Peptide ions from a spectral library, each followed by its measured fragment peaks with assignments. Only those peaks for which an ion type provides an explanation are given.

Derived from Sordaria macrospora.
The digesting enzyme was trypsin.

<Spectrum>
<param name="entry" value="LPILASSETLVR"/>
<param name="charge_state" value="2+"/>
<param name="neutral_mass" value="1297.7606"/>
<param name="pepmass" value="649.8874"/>
<mz>102.055 175.119 183.149 185.128 199.180 211.143 227.175 306.215 324.227 395.263 409.317 437.309 480.353 488.321 508.349 593.344 617.357 704.392 773.406 791.424 844.450 862.462 975.545 1088.628 1185.670</mz>
<intensity>1 7 46 3 5 58 4 3 36 8 8 8 2 7 3 18 3 13 2 50 3 83 100 36 6</intensity>
<annotation>"imm E" "y1" "a2" "LA internal" "IL-CO internal" "b2" "IL internal" "b3-H2O" "b3" "PILA internal" "a4" "b4" "a5" "y4" "b5" "y11++" "y5" "y6" "y7-H2O" "y7" "y8-H2O" "y8" "y9" "y10" "y11"</annotation>
</Spectrum>
Posterior probability: 99%

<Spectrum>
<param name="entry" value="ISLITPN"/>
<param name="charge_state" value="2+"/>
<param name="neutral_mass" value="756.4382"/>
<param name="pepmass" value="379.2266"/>
<mz>70.066 74.061 86.097 87.055 133.061 171.113 173.128 183.113 187.145 197.128 199.107 199.180 201.123 212.102 213.087 215.139 227.175 230.114 296.196 310.212 314.133 314.208 328.224 331.162 399.297 415.257 427.288 510.326 528.340</mz>
<intensity>72 10 99 6 28 4 11 4 2 5 7 6 24 2 38 16 3 100 36 5 5 17 4 23 4 9 2 2 2</intensity>
<annotation>"imm P" "imm T" "imm L/I" "imm N" "y1" "TP-CO internal" "a2" "b2-H2O" "IT-CO internal" "IT-H2O internal" "TP internal" "LI-CO internal" "b2" "y2-H2O" "y2-NH3" "IT internal" "LI internal" "y2" "b3-H2O" "LIT-H2O internal" "y3-NH3" "b3" "LIT internal" "y3" "a4" "SLIT internal" "b4" "b5-H2O" "b5"</annotation>
</Spectrum>
Posterior probability: 95%

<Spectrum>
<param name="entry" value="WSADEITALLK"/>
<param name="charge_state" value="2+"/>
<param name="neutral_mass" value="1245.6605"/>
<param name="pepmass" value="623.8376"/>
<mz>86.095 129.103 130.086 147.113 159.092 245.077 246.123 256.108 260.197 274.118 286.176 316.116 327.144 373.280 403.145 444.318 545.365 658.447 769.482 787.490 902.519 973.557 1060.588</mz>
<intensity>22 6 5 15 100 3 10 11 15 15 9 2 10 13 4 13 29 26 3 22 35 55 50</intensity>
<annotation>"imm L/I" "y1-H2O" "y1-NH3" "y1" "imm W" "DE internal" "a2" "b2-H2O" "y2" "b2" "ITA internal" "ADE internal" "b3-H2O" "y3" "SADE internal" "y4" "y5" "y6" "y7-H2O" "y7" "y8" "y9" "y10"</annotation>
</Spectrum>
Posterior probability: 99%